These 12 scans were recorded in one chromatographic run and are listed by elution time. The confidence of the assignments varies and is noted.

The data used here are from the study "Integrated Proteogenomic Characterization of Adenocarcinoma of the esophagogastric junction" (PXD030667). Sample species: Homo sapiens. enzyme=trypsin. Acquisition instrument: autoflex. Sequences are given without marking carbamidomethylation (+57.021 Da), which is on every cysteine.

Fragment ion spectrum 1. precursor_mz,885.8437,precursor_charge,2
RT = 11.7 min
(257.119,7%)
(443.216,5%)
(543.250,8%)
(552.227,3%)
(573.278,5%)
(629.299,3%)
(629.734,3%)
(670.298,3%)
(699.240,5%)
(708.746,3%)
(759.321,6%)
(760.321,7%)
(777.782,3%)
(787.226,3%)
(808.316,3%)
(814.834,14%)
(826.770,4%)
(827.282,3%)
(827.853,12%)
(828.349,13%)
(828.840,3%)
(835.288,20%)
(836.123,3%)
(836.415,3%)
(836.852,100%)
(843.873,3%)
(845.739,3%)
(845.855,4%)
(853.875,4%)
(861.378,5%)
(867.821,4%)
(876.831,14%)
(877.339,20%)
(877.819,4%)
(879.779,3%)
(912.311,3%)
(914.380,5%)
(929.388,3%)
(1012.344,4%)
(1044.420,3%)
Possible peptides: {"REEQTDTS(+79.97)DGESVTH": "70%", "REEQTDT(+79.97)SDGESVTH": "25%"}
The peaks do not settle the modification site.
Protein's organism: Homo sapiens
Fragment assignments under the best match:
ion	m/z
y2	257.119
y4	443.216
y6	629.299
y9	1012.344
b4	543.250
b6	759.321
b14++	808.316
y9-H3PO4	914.380
b8-H3PO4	929.388
b9-H3PO4	1044.420
b12-H2O++	699.240
parent-H3PO4++	836.852
parent-H2O++	876.831
parent-NH3++	877.339

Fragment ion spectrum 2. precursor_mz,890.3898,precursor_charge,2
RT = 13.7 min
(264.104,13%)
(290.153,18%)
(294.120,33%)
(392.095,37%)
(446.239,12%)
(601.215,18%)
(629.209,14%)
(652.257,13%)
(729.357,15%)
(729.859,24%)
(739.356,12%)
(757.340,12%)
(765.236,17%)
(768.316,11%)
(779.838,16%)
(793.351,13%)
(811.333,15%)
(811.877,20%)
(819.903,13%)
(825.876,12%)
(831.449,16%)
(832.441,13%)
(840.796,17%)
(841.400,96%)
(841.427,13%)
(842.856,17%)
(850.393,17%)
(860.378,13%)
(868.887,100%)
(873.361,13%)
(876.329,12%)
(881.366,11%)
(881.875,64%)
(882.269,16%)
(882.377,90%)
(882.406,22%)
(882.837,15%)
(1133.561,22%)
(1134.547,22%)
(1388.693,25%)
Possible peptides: {"SHS(+79.97)PSASQSGSQLRN(+0.98)R": "35%", "SHS(+79.97)PSASQSGSQ(+0.98)LRNR": "10%", "none of these": "55%"}
Fragment assignments under the best match:
ion	m/z
y3	446.239
y7	831.449
y10	1133.561
y13	1388.693
b3	392.095
y14-H3PO4++	729.357
b3-H3PO4	294.120
b6-H2O	629.209
parent-H3PO4++	841.400
parent-NH3++	881.875
y14-H3PO4++ isotope	729.859
parent-NH3++ isotope	882.377

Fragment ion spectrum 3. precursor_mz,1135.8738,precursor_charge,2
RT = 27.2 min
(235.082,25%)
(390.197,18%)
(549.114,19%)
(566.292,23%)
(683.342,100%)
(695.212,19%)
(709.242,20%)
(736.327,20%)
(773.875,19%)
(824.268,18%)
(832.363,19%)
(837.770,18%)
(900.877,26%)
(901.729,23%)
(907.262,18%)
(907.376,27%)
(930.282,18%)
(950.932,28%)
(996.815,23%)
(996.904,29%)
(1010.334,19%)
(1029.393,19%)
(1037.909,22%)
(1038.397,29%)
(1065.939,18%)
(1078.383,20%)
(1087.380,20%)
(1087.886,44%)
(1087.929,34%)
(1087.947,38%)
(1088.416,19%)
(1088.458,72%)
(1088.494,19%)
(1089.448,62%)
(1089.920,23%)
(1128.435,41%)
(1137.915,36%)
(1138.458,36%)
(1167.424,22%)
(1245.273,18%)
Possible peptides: {"LPS(+79.97)DTDDS(+79.97)DAS(+79.97)EDPGPGAER": "20%", "LPSDT(+79.97)DDS(+79.97)DAS(+79.97)EDPGPGAER": "10%", "none of these": "70%"}
The peaks do not settle the modification site.
Fragment assignments under the best match:
ion	m/z
y7	683.342
b6	709.242
b7	824.268

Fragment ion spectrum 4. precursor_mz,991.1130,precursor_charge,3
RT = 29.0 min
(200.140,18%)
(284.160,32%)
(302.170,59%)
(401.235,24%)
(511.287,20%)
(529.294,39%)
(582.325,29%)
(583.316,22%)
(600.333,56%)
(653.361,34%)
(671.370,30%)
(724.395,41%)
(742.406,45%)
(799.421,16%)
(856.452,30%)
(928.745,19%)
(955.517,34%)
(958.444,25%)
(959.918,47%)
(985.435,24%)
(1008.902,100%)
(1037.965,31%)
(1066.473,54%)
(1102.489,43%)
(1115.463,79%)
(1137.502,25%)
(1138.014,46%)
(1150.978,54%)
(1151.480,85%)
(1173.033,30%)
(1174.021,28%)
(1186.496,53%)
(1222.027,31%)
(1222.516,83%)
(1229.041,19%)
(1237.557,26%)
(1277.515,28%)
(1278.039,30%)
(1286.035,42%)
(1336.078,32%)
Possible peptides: {"TSIVQAAAGGVPGGGSNNGKT(+79.97)PVCHQCHK at M+2": "35%", "TSIVQAAAGGVPGGGS(+79.97)NN(+0.98)GKTPVCHQCHK at M+1": "35%", "TSIVQAAAGGVPGGGS(+79.97)N(+0.98)NGKTPVCHQCHK at M+1": "10%", "TSIVQAAAGGVPGGGS(+79.97)NNGKTPVCHQCHK at M+2": "10%", "none of these": "10%"}
Protein's organism: Homo sapiens
Fragment assignments under the best match:
ion	m/z
b3	302.170
b4	401.235
b5	529.294
b6	600.333
b7	671.370
b8	742.406
b9	799.421
b10	856.452
b11	955.517
b3-H2O	284.160
b5-H2O	511.287
b6-H2O	582.325
b7-H2O	653.361
b8-H2O	724.395

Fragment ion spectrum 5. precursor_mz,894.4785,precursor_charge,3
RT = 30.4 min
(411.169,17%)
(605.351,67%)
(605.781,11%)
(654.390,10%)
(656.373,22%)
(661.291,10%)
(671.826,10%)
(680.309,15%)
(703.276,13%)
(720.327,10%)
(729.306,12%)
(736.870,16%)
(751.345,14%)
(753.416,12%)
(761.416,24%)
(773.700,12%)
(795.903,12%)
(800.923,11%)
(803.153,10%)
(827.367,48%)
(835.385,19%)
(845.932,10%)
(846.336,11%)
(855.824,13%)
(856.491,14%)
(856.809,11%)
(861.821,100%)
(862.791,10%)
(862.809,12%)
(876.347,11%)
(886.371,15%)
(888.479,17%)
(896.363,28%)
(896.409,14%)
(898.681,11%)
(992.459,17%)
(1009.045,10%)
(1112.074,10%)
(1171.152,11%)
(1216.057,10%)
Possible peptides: {"RELEKPIQSKPQSPVIQAAAVS(+79.97)PK": "30%", "none of these": "70%"}
Fragment assignments:
ion	m/z
y3	411.169
y14++	736.870
y15++	800.923
b5	656.373
b6	753.416
b10++	605.351
b13++	761.416
parent-H3PO4+++	861.821
parent-H2O+++	888.479

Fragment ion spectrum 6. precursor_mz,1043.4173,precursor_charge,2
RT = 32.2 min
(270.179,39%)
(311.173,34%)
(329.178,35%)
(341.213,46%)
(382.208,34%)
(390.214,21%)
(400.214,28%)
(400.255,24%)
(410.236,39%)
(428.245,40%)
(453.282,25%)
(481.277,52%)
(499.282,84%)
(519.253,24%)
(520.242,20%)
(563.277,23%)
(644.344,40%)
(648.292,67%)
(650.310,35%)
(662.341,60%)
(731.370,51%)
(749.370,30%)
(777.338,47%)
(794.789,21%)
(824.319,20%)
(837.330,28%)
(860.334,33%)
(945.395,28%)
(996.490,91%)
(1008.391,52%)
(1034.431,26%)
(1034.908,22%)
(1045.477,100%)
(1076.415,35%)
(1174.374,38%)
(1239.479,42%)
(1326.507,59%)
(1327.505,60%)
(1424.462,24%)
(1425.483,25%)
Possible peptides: {"VAVASAYSYS(+79.97)DDEEETNR": "98%"}
Mods: phosphorylation on S10; Molecular formula: C83H125N22O39P; Monoisotopic mass: 2084.8212 Da; Intensity explained: 61%; Protein's organism: Homo sapiens; Order taken from the database: V1-V3, S10-D12, T16-R18
Fragment assignments:
ion	m/z
y3	390.214
y4	519.253
y5	648.292
y6	777.338
y9	1174.374
y11	1424.462
b3	270.179
b4	341.213
b5	428.245
b6	499.282
b7	662.341
b8	749.370
y9-H3PO4	1076.415
y10-H3PO4	1239.479
y11-H3PO4	1326.507
y14-H3PO4++	824.319
b5-H2O	410.236
b6-H2O	481.277
b7-H2O	644.344
b8-H2O	731.370
parent-NH3++	1034.908
internal AVAS	329.178
y11-H3PO4 isotope	1327.505

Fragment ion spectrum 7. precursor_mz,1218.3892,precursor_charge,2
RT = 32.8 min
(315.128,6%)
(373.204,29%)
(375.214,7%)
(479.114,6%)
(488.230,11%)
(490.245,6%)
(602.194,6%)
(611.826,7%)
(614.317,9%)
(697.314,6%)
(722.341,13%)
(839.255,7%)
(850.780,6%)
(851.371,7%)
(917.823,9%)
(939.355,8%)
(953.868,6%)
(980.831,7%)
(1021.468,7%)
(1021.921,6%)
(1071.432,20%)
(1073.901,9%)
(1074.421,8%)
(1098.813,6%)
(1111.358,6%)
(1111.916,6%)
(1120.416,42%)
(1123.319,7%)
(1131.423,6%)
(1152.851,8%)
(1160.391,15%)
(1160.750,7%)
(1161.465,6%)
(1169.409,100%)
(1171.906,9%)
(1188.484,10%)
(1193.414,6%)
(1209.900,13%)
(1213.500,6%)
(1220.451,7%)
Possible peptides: {"MDDDS(+79.97)YS(+79.97)HHS(+79.97)GLEYADPEK": "40%", "MDDDSY(+79.97)S(+79.97)HHS(+79.97)GLEYADPEK": "15%", "MDDDS(+79.97)Y(+79.97)SHHS(+79.97)GLEYADPEK": "15%", "none of these": "30%"}
The peaks do not settle the modification site.
Fragment assignments under the best match:
ion	m/z
y3	373.204
y4	488.230
y6	722.341
y7	851.371
y9	1021.468
y10	1188.484
y18++	1152.851
parent-H3PO4++	1169.409
parent-NH3++	1209.900

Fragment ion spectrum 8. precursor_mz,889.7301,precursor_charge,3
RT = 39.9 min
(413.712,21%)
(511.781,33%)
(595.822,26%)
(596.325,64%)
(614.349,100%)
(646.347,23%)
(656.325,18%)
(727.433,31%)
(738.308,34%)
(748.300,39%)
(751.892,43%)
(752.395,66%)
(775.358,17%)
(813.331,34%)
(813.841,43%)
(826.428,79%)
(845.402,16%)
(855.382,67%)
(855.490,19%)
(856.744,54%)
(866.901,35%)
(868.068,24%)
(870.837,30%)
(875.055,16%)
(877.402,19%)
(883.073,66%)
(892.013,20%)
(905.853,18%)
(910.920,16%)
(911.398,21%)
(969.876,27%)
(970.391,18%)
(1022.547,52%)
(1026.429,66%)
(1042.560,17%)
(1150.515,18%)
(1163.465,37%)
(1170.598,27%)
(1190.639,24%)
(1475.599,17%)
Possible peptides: {"T(+79.97)PEEM(+15.99)KHSQSMIEDAQLPLEQK at M+2": "45%", "TPEEMKHSQS(+79.97)M(+15.99)IEDAQLPLEQK at M+2": "10%", "TPEEM(+15.99)KHSQS(+79.97)MIEDAQLPLEQK at M+2": "5%", "none of these": "40%"}
The peaks do not settle the modification site.
Fragment assignments under the best match:
ion	m/z
y5	614.349
y6	727.433
y7	855.490
y10	1170.598
b12++	748.300
b15++	905.853
b16++	969.876
b17++	1026.429

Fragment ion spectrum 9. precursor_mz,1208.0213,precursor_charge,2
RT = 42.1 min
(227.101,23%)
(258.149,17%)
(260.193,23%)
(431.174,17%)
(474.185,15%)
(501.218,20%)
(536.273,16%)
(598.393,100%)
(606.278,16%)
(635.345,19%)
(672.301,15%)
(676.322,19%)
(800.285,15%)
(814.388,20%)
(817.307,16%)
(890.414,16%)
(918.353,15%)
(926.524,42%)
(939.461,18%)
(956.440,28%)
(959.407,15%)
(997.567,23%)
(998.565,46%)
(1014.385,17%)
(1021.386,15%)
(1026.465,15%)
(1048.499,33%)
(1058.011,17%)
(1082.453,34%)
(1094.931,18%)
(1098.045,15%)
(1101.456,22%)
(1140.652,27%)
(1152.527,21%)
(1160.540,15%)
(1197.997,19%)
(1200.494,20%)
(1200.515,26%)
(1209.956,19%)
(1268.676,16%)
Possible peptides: {"SDVEESDS(+79.97)SEEAAAAQEPLQLK at M+2": "35%", "SDVEES(+79.97)DSSEEAAAAQEPLQLK at M+2": "30%", "SDVEESDSS(+79.97)EEAAAAQEPLQLK at M+2": "20%", "none of these": "15%"}
The peaks do not settle the modification site.
Protein's organism: Homo sapiens
Fragment assignments under the best match:
ion	m/z
y2	260.193
y5	598.393
y8	926.524
y9	997.567
y12	1268.676
b4	431.174
parent-H2O++	1197.997
y9 isotope	998.565

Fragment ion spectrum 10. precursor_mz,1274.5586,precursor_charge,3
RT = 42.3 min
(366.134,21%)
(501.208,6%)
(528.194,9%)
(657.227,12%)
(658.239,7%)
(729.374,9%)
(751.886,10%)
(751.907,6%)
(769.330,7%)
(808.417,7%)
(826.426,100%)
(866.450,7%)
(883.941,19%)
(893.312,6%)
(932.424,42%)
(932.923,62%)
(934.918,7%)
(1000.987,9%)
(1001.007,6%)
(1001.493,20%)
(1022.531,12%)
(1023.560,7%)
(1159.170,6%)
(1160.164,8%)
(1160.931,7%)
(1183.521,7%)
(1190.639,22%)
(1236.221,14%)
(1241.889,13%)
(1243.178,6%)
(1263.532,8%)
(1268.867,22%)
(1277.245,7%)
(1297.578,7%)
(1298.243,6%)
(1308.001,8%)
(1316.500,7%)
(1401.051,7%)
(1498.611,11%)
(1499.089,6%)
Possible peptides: no confident match

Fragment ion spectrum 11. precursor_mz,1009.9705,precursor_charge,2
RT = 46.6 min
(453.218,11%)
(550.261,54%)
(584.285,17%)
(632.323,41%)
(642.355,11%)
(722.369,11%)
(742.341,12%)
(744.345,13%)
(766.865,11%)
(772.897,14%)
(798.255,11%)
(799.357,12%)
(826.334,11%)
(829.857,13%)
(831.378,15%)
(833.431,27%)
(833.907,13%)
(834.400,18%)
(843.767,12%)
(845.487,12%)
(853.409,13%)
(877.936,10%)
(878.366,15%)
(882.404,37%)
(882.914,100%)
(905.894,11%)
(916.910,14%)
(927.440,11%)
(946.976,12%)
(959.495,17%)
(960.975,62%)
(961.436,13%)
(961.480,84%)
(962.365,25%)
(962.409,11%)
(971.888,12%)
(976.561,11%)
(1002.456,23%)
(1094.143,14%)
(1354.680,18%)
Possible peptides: {"PASPQS(+79.97)PESVDLVNEELK": "75%", "PASPQSPES(+79.97)VDLVNEELK": "10%", "none of these": "15%"}
The peaks do not settle the modification site.
Protein's organism: Homo sapiens
Fragment assignments under the best match:
ion	m/z
y5	632.323
y8	959.495
y15++	882.404
y17++	961.436
y12-NH3	1354.680
y15-H3PO4++	833.431
y16-H2O++	916.910
b6-H3PO4	550.261
parent-H3PO4++	960.975
parent-H3PO4++ isotope	961.480

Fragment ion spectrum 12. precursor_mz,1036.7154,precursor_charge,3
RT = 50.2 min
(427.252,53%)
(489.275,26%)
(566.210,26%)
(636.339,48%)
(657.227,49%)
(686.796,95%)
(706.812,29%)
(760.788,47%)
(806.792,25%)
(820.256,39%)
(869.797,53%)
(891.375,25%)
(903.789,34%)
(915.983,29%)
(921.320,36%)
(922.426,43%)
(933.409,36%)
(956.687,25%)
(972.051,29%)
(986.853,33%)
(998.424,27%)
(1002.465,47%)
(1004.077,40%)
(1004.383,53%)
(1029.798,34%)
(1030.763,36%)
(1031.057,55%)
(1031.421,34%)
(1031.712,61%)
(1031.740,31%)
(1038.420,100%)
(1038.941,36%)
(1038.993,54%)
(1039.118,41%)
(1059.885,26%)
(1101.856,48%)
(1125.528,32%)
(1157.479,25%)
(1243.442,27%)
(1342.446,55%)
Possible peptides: no peptide assigned